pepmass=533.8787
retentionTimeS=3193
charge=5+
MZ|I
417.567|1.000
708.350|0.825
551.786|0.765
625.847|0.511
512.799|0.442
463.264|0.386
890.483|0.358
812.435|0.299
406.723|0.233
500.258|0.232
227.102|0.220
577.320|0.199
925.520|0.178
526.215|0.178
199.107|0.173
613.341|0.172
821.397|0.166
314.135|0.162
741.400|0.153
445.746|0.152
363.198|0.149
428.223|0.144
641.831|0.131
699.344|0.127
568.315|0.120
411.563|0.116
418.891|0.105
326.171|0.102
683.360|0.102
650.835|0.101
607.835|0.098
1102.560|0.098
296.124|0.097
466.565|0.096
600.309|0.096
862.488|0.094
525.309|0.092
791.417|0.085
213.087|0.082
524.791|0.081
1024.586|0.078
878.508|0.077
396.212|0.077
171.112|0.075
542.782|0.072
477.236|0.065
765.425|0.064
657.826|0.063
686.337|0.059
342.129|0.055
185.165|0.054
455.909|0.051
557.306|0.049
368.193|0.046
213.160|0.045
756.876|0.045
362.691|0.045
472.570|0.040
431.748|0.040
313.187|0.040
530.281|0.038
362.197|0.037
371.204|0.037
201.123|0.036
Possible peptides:
#1 TPTTRPHVPDPTDPEVLAQLHSTR - high
Elemental formula: C115H185N35O38
Bond coverage: 16 of 23
Observed mass: 2664.357 Da
Matched peaks:
* 171.112 = a2
* 185.165 = internal-VL-CO
* 199.107 = b2
* 213.087 = internal-PD
* 213.160 = internal-VL
* 227.102 = internal-PE
* 296.124 = internal-DPT-H2O
* 313.187 = internal-LAQ
* 314.135 = internal-DPT
* 326.171 = internal-PEV
* 342.129 = internal-DPE
* 362.197 = y6-H2O++
* 362.691 = y6-NH3++
* 363.198 = y3
* 368.193 = b10+++
* 371.204 = y6++
* 396.212 = b7++
* 406.723 = y7++
* 417.567 = y11+++
* 445.746 = b8++
* 455.909 = y12+++
* 463.264 = y8++
* 472.570 = b13+++
* 500.258 = y4
* 512.799 = y9++
* 526.215 = internal-PDPTD
* 530.281 = prec-H2O^5
* 542.782 = b10-H2O++
* 551.786 = b10++
* 557.306 = b5
* 568.315 = y10-H2O++
* 577.320 = y10++
* 600.309 = b11++
* 613.341 = y5
* 625.847 = y11++
* 641.831 = b12-H2O++
* 650.835 = b12++
* 683.360 = y12++
* 699.344 = b13-H2O++
* 708.350 = b13++
* 741.400 = y6
* 756.876 = b14++
* 791.417 = b7
* 812.435 = y7
* 821.397 = b15++
* 862.488 = a8
* 890.483 = b8
* 925.520 = y8
* 1024.586 = y9
* 1102.560 = b10

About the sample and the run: Species in the dataset: Yarrowia lipolytica and Rhodotorula toruloides. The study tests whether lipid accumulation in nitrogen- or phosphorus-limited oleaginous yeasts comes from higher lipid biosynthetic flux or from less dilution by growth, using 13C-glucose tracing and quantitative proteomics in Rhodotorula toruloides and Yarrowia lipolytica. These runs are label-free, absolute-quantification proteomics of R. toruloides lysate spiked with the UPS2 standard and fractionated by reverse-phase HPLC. Conditions of this sample: strain: IFO0880; material: cells; method: label-free data-dependent acquisition, Orbitrap Fusion Lumos. Proteins were proteolysed with trypsin. Fragmentation method: HCD.